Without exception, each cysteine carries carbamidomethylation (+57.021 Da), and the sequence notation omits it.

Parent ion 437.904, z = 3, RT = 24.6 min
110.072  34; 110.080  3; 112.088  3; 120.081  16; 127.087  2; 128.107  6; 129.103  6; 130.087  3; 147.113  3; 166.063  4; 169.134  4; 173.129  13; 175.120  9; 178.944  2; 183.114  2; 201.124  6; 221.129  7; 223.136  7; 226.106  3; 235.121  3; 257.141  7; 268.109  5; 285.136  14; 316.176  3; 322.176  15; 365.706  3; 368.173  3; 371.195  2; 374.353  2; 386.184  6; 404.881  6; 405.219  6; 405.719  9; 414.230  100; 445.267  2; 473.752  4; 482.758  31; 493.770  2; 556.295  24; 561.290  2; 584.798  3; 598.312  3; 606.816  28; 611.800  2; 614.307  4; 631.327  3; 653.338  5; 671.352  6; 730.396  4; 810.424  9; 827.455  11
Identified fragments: 175.120 [y1 +R], 445.267 [y3 +NR], 223.136 [y3^2], 631.327 [y5 +GE], 730.396 [y6 +V], 365.706 [y6^2], 827.455 [y7 +P], 414.230 [y7^2], 482.758 [y8^2 +H], 322.176 [y8^3], 556.295 [y9^2 +F], 606.816 [y10^2 +T], 404.881 [y10^3], 201.124 [b2 +VT], 614.307 [y5-17], 810.424 [y7-17], 405.219 [y7-18^2], 405.719 [y7-17^2], 473.752 [y8-18^2], 598.312 [y10-17^2], 183.114 [b2-18], 173.129 [a2], 235.121 [internal HP], 257.141 [internal FH-28], 285.136 [internal FH], 368.173 [internal TFH-18], 386.184 [internal TFH], 653.338 [internal PVGENR], 110.072 [imm H], 112.088 [imm R-17], 120.081 [imm F]
Best hit: VTFHPVGENRR 0.99
Calculated monoisotopic mass: 1310.6844 Da
Share of listed intensity explained: 85%
Protein match: Collagen alpha-1(XII) chain isoform X1 (COL12A1, A0ABM5GDJ7)
Residues: 1118-1128
Species: Pogona vitticeps
Observed mass: 1310.690 Da

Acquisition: Species listed for the study: Anolis carolinensis and Pogona vitticeps. Experimental condition: material: back skin. The digesting enzyme was trypsin. Instrument: Orbitrap Exploris 480, HCD.